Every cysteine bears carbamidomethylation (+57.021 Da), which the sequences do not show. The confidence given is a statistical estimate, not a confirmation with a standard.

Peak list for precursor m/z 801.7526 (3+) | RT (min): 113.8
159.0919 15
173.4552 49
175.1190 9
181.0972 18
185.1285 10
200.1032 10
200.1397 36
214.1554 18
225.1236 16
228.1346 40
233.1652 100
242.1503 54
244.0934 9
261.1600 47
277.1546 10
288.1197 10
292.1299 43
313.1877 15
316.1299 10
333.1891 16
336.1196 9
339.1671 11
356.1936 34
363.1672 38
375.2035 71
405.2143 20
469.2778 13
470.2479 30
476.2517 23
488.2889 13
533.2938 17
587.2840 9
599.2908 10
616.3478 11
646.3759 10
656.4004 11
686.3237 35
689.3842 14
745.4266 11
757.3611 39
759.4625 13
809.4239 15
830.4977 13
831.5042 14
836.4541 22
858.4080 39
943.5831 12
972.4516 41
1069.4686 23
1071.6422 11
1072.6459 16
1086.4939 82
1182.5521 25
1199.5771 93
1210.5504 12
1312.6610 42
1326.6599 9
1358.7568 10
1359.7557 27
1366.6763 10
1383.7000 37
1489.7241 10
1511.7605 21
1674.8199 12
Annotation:
ion	m/z
y1 +R	175.1190
y3 +SA	333.1891
y4 +H	470.2479
y5 +E	599.2908
y6 +S	686.3237
y7 +A	757.3611
y8 +T	858.4080
y9 +N	972.4516
y10 +N	1086.4939
y11 +L	1199.5771
y12 +I	1312.6610
y13 +A	1383.7000
y14 +Q	1511.7605
y15 +Y	1674.8199
b2 +FI	261.1600
b3 +N	375.2035
b4 +L	488.2889
b5 +Q	616.3478
y10-NH3	1069.4686
y11-NH3	1182.5521
y13-NH3	1366.6763
a2	233.1652
AI internal	185.1285
QA internal	200.1032
IN-CO internal	200.1397
LQ-CO internal	214.1554
IN internal	228.1346
LQ internal	242.1503
IY internal	277.1546
ASE internal	288.1197
YQ internal	292.1299
QAI internal	313.1877
NLQ internal	356.1936
YQA internal	363.1672
QIY internal	405.2143
INLQ internal	469.2778
IYQA internal	476.2517
Peptide candidates: {"FINLQIYQAILNNTASEHSAR": "99%"}
Chemical formula: C106H167N31O33
Precursor error: +0.7 ppm
Matched intensity: 75%
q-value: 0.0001
Protein match: ATP synthase gamma chain (atpG, Q8RGE1)

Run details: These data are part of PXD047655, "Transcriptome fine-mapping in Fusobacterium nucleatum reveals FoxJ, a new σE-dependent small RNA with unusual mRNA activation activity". Species sampled: Fusobacterium nucleatum subsp. nucleatum ATCC 23726. Conditions of this sample: strain: ATCC 23726; material: cells; genome: NZ_CP028109.1. The protein sample was treated with trypsin for digestion. Measured on Orbitrap Fusion (HCD).